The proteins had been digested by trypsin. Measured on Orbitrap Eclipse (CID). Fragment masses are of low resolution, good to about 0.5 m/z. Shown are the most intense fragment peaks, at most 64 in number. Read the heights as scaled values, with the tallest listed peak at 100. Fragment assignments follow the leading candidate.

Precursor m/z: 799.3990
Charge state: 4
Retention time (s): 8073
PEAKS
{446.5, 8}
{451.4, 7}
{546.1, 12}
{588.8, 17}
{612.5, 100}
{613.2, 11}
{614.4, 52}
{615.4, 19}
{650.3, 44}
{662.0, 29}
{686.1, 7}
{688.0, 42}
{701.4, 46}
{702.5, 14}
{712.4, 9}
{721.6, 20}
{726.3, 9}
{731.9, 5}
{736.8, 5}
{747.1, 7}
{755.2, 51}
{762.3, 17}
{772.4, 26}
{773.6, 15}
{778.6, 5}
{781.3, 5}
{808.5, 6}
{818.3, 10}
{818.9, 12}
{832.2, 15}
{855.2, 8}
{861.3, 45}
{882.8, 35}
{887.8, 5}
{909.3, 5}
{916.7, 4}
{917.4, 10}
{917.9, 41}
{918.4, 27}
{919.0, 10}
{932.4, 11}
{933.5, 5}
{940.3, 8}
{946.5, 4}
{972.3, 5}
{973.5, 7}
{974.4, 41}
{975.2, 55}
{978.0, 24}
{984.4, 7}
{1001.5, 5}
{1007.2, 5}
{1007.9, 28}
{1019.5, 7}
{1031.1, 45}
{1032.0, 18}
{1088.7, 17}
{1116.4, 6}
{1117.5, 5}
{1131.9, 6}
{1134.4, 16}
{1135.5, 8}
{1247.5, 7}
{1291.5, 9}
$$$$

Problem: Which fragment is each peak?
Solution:
  614.4 y6
  701.4 y7 +S
  772.4 y8 +A
  932.4 y9 +C(cam)
  1019.5 y10 +S
  1134.4 y11 +D
  984.4 b6
  726.3 b9²⁺ +C(cam)FC(cam)
  762.3 b10²⁺ +A
  818.9 b11²⁺ +L
  882.8 b12²⁺ +Q
  917.9 b13²⁺ +A
  974.4 b14²⁺ +L
  1031.1 b15²⁺ +I
  1088.7 b16²⁺ +D
  1001.5 y10-H2O
  1291.5 b8 or b20²⁺
  615.4 y6 iso1
  702.5 y7 iso1
  773.6 y8 iso1
  933.5 y9 iso1
  1135.5 y11 iso1

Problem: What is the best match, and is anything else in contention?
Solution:
1. (tmtpro)-LDNLHSC(cam)FC(cam)ALQALIDSC(cam)ASPASLAR - firm, 99%